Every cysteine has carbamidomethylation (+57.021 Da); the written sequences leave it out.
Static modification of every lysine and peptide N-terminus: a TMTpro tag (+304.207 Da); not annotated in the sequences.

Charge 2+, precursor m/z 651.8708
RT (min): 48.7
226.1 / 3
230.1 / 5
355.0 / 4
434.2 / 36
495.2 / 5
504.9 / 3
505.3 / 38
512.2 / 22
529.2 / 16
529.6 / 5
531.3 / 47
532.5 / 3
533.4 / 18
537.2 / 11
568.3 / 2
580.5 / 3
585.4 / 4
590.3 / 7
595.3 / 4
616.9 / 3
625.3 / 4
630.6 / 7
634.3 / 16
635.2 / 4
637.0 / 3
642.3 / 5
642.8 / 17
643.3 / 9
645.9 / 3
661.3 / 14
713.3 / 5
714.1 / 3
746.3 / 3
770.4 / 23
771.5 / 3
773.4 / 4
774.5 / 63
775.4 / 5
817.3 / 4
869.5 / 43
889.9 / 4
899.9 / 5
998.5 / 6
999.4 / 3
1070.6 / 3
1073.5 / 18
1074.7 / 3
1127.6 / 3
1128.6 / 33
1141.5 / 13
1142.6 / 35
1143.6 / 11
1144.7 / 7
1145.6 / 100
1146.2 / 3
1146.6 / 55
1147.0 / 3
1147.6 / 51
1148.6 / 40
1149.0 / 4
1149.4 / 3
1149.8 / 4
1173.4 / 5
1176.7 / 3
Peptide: EVGALPQER [0.99]
Molecular formula: C50[13C]7H96N14[15N]2O18; Theoretical neutral mass: 1301.7264 Da; Share of listed intensity explained: 40%; Backbone bonds with an ion: 6 of 8; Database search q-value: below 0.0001; From protein: Putative ATP-dependent helicase lhr (KY5_5887c, A0A291QHI9); Organism: Streptomyces formicae; Stretches of unproven order: P6-E8
Peak labels: 434.2 b1+, 505.3 a2+, 512.2 y4-NH3+, 529.2 y4+, 533.4 b2+, 590.3 b3+, 625.3 y5-NH3+, 642.3 y5+, 642.8 parent-H2O++, 661.3 b4+, 713.3 y6+, 770.4 y7+, 771.5 y7+ M+1, 774.5 b5+, 775.4 b5+ M+1, 869.5 y8+, 1128.6 b8+

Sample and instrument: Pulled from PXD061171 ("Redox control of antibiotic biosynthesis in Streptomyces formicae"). Organism(s): Streptomyces formicae. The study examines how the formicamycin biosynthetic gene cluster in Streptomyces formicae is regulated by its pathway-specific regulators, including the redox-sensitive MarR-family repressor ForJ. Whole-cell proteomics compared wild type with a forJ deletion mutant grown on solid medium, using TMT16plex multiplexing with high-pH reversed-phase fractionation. Experimental condition: material: whole-cell biomass; medium: SFM agar; time: 5 days growth. The sample was digested using trypsin. Precursors were fragmented using CID; instrument: Orbitrap Eclipse. Fragment m/z values are accurate only to about 0.5.